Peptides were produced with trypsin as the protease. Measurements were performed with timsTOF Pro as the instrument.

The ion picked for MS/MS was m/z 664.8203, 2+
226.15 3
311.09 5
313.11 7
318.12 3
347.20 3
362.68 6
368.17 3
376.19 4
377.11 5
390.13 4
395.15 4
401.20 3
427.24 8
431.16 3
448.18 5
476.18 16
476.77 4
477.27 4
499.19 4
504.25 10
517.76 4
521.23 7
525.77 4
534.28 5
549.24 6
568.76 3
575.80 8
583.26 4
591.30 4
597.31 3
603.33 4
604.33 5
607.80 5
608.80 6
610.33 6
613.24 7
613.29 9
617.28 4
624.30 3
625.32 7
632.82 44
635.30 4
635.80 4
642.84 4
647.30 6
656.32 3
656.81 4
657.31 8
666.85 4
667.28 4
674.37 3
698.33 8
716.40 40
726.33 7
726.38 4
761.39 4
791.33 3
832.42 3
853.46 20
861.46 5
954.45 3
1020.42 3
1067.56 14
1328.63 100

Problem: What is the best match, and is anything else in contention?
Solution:
* NM[Oxidation]DVHLVQNSR [very strong]

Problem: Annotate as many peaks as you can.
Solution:
1328.63  prec
632.82  prec-CH4SO++
716.40  y6
853.46  y7
476.18  b4
1067.56  y9
504.25  y4
427.24  y7++
698.33  a6
575.80  y10-CH4SO++
313.11  b3-CH4SO
613.24  b5
726.33  b6
549.24  b5-CH4SO
377.11  b3
534.28  y9++
607.80  y10++
376.19  y3
761.39  b7-CH4SO
477.27  y8++ M+1
476.77  y8++
525.77  y9-NH3++
603.33  y5
499.19  internal-M[Oxidation]DVH
568.76  b10-H2O++

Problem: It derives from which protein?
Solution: Desmocollin-2 (LOC106569170, A0A1S3LXP8, Salmo salar), residues 107 to 117 (not unique: other genes encoding it, 1).

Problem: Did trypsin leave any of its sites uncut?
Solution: No missed cleavages.

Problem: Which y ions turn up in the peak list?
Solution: y3, y4, y5, y6, y7, y8, y9 and y10.